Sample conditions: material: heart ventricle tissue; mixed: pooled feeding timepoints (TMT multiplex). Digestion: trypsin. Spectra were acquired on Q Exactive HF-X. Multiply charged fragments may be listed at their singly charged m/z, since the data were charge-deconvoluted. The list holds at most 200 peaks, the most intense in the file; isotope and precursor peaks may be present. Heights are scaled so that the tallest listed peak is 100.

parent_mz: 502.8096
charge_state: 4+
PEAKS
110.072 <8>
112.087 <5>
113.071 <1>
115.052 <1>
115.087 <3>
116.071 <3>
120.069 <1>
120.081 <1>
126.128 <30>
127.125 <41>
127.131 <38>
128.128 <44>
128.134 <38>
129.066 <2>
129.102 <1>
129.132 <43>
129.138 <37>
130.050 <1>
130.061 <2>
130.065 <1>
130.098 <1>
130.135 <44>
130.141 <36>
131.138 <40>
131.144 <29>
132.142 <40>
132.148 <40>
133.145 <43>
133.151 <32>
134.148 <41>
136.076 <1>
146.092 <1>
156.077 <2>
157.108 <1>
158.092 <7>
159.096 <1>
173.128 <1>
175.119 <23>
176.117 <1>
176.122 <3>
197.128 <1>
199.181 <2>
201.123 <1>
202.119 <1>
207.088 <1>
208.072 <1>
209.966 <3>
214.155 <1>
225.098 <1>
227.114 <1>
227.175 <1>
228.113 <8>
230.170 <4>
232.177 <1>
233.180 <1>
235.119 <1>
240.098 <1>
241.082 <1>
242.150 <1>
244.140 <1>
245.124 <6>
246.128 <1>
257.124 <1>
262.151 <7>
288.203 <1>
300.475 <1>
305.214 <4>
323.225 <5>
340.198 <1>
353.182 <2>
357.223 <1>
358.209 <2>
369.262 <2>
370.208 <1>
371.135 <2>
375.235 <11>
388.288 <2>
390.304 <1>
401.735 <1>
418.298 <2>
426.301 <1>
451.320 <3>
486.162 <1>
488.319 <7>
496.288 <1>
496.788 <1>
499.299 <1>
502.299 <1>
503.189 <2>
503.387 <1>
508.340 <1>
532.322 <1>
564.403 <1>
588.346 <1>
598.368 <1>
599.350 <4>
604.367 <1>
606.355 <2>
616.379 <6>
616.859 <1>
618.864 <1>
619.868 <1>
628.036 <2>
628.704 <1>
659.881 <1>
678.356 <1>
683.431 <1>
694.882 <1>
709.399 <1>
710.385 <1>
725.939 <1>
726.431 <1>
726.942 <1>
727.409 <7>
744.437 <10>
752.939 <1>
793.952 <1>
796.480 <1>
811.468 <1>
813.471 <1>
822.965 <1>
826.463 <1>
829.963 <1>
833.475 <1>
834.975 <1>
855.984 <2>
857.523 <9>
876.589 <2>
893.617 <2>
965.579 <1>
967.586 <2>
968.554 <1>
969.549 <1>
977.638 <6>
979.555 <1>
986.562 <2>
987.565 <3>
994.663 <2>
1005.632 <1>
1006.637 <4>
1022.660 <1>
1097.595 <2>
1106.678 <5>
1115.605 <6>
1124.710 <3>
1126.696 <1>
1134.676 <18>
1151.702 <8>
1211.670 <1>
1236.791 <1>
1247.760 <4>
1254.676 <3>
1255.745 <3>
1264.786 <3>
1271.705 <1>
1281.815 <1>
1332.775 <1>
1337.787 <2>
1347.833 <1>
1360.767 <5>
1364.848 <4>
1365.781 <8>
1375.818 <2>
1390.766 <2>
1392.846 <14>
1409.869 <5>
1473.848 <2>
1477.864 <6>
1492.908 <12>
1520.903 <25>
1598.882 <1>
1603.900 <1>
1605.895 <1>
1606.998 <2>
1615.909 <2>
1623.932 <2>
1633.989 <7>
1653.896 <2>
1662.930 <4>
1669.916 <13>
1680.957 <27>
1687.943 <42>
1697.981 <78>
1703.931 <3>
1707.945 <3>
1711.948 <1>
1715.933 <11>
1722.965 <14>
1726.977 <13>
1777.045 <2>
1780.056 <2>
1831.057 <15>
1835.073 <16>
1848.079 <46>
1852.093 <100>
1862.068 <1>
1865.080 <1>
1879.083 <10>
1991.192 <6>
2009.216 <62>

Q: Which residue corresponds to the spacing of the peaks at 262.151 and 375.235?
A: The match is leucine or isoleucine (L/I): gap 113.084, residue mass 113.084.

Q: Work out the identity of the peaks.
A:
tag reporter: 130.135
tag reporter: 128.128
tag reporter: 129.132
tag reporter: 133.145
tag reporter: 134.148
tag reporter: 127.125
tag reporter: 132.148
tag reporter: 131.138
tag reporter: 132.142
tag reporter: 127.131
tag reporter: 128.134
tag reporter: 129.138
tag reporter: 130.141
tag reporter: 133.151
tag reporter: 126.128
tag reporter: 131.144
b7: 1520.903
y1: 175.119
b4-NH3: 1134.676
b6: 1392.846
a7: 1492.908
y3: 375.235
y6: 744.437
y7: 857.523
b4: 1151.702
y4: 488.319
y6-NH3: 727.409
y2: 262.151
b8: 1633.989
y1-NH3: 158.092
y2-NH3: 245.124
y5: 616.379
y9: 1115.605
Imm-R-NH3: 112.087
b5-NH3: 1247.760
intact tag: 305.214
a6: 1364.848
y5-NH3: 599.350
y10-NH3: 1254.676
b5: 1264.786
y1+i: 176.122
b6-NH3: 1375.818
y3-NH3: 358.209
y8: 986.562
b1^2: 369.262
y9-H2O: 1097.595
b2-NH3: 876.589
b2: 893.617
a3: 994.663
y10: 1271.705
y1-H2O: 157.108
internal IQQ: 370.208
a5: 1236.791
y5-H2O: 598.368
b3-NH3: 1005.632
y3-H2O: 357.223
y6-H2O: 726.431
b3: 1022.660
y1-NH3+i: 159.096
y2-H2O: 244.140
y8-H2O: 968.554
y2-NH3+i: 246.128

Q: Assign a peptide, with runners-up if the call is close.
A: [TMTpro]-K[TMTpro]REEIQQLLSR
Est. probability: 99%

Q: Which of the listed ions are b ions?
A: b1, b2, b3, b4, b5, b6, b7 and b8.

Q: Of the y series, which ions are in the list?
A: y1, y2, y3, y4, y5, y6, y7, y8, y9 and y10.